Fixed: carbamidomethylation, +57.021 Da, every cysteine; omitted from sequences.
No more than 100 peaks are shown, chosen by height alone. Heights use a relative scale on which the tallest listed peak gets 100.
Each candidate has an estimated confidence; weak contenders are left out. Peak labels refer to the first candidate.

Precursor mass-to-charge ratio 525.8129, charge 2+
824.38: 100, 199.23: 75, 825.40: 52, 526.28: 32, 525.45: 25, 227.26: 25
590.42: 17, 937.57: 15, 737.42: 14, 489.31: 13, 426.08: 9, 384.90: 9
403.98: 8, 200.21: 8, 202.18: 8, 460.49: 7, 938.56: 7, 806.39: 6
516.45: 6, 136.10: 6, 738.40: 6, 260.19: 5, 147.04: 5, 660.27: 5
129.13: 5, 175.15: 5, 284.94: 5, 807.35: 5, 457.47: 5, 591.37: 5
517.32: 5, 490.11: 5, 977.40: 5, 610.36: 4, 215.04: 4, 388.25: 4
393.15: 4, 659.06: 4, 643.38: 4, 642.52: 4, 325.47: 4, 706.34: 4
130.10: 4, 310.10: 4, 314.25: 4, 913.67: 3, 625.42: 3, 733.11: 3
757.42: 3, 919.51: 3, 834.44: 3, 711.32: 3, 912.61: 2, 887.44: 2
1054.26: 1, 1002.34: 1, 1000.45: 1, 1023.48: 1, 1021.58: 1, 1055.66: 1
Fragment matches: 824.38 -> y7; 199.23 -> a2; 825.40 -> y7 isotope; 227.26 -> b2; 590.42 -> y5; 937.57 -> y8; 737.42 -> y6; 489.31 -> y4; 403.98 -> y7-H2O^2; 938.56 -> y8 isotope; 806.39 -> y7-H2O; 738.40 -> y6 isotope; 260.19 -> y2; 147.04 -> y1; 129.13 -> y1-H2O; 591.37 -> y5 isotope; 388.25 -> y3; 314.25 -> b3; 919.51 -> y8-H2O; 887.44 -> b8-NH3
First choice: LLSFTTQLK
Confidence in the match: 0.99
PTMs: none
Formula: C49H83N11O14
Share of listed intensity explained: 63%
Bond coverage: 8 of 8
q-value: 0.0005
Order not fixed by the main ion series: none

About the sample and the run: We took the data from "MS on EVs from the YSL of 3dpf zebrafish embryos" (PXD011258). Organism(s): Danio rerio. Sample details: material: extracellular vesicles. Peptides were generated by digestion with trypsin. The spectra come from LTQ Orbitrap, and fragmentation was by HCD. Fragment masses are of low resolution, good to about 0.5 m/z.